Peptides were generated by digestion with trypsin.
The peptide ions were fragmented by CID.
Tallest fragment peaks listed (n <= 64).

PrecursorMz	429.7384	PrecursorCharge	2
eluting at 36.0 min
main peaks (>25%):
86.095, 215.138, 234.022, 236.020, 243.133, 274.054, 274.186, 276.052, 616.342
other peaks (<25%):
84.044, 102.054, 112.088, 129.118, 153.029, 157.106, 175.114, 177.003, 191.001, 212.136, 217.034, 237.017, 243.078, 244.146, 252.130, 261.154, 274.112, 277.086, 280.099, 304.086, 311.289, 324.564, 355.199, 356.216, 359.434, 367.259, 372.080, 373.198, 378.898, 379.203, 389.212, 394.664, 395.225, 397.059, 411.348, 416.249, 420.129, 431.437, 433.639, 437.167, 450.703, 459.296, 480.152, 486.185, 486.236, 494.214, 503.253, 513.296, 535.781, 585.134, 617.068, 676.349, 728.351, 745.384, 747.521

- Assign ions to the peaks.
  y2	274.186
y3	389.212
y4	503.253
y4++	252.130
y5	616.342
y6	745.384
y6++	373.198
b2	243.133
b3	356.216
y1-H2O	157.106
y6-NH3	728.351
a2	215.138
immonium E-H2O	84.044
immonium L/I	86.095
immonium E	102.054

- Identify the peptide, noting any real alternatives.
  1. LELNDVR (high, 95%)